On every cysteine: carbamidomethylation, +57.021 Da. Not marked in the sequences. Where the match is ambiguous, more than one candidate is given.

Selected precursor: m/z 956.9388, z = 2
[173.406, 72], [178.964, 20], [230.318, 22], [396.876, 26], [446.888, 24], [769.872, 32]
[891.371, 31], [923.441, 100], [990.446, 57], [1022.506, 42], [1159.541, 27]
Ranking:
* TSADNQHHVPTWNYSR	60%
* other	40%
Ions assigned: 923.441 = y7, 1022.506 = y8, 769.872 = y12(2+), 891.371 = b8, 990.446 = b9

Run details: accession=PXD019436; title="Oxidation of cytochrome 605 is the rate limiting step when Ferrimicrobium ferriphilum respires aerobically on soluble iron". This sample is of Ferrimicrobium acidiphilum DSM 19497 origin. Sample conditions: strain: DSM 19497; material: cells. Digest: trypsin. Spectra from Orbitrap Fusion, fragmentation method HCD.